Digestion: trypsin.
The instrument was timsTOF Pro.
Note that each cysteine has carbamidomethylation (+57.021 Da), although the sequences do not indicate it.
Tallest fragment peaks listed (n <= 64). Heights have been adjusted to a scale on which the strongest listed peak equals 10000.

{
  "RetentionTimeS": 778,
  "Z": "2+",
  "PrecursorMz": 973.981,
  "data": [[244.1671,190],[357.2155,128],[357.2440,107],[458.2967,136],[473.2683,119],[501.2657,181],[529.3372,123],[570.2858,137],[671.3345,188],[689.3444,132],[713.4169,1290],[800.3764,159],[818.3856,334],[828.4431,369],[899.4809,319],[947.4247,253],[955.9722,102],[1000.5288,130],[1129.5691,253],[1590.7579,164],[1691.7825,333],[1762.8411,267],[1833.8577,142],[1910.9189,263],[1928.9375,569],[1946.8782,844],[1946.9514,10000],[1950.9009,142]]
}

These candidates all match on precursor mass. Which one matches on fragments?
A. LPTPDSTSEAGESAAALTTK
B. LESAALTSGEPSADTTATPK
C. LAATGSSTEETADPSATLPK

C (LAATGSSTEETADPSATLPK). Series b and y, matched ions: 2 for A, 2 for B and 18 for C.

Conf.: near certain
Identified fragments: 1946.9514 = prec; 713.4169 = y7; 828.4431 = y8; 818.3856 = b9; 1691.7825 = y17; 899.4809 = y9; 1762.8411 = y18; 1129.5691 = y11; 947.4247 = b10; 244.1671 = y2; 671.3345 = b8-H2O; 501.2657 = b6; 1590.7579 = y16; 800.3764 = b9-H2O; 1833.8577 = y19; 570.2858 = b7-H2O; 458.2967 = y4; 689.3444 = b8; 1000.5288 = y10; 357.2155 = b4; 529.3372 = y5; 473.2683 = a6; 357.2440 = y3